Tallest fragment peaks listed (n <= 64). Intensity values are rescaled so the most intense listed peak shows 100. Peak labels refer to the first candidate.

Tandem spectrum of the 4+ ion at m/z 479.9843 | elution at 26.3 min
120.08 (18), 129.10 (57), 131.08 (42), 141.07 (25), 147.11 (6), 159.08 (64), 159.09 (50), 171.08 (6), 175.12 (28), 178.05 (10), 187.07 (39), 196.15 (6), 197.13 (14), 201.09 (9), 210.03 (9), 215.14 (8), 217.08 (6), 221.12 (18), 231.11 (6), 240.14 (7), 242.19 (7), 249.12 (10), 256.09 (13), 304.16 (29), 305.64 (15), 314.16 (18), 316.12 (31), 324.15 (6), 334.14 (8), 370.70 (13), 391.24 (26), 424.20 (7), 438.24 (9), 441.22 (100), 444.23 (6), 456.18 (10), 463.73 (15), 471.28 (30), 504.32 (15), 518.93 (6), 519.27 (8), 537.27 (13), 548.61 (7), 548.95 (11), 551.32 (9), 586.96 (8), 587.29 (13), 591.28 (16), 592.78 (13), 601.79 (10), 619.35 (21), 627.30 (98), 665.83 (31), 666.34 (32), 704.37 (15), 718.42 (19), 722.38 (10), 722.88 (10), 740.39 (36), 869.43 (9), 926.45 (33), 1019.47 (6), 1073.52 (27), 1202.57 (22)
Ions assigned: 120.08 F immonium | 131.08 a2 | 141.07 b2-H2O | 159.08 b2 | 159.09 W immonium | 175.12 y1 | 187.07 internal DA | 201.09 internal AE | 217.08 internal TD | 221.12 y3²⁺ | 242.19 internal IK | 256.09 b3-H2O | 304.16 y2 | 305.64 y4-NH3²⁺ | 314.16 y4²⁺ | 316.12 internal DAE | 324.15 internal WH | 334.14 internal EFG | 370.70 y5²⁺ | 424.20 y3-NH3 | 441.22 y3 | 444.23 y10³⁺ | 456.18 b5-H2O | 463.73 y7²⁺ | 537.27 y8²⁺ | 548.61 y13³⁺ | 548.95 y13³⁺ iso1 | 586.96 y14³⁺ | 587.29 y14³⁺ iso1 | 592.78 y9-H2O²⁺ | 601.79 y9²⁺ | 627.30 y4 | 665.83 y10²⁺ | 666.34 y10²⁺ iso1 | 722.38 y11²⁺ | 722.88 y11²⁺ iso1 | 740.39 y5 | 869.43 y6 | 926.45 y7 | 1073.52 y8 | 1202.57 y9
Proposed peptide: GTDAEIKEFGELWHER [confident]
Chemical formula: C85H125N23O28 | Calculated mass: 1915.9064 Da | Error: +0.9 ppm | Explained intensity: 75% | Bond coverage: 13 of 15 | Precursor neutral mass: 1915.908 Da | Residues whose order the peaks leave open: G1-T2, A4-E5

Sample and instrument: Organism(s): Candidatus Kuenenia stuttgartensis. Digestion: trypsin. Instrument and fragmentation method: Orbitrap Fusion, HCD.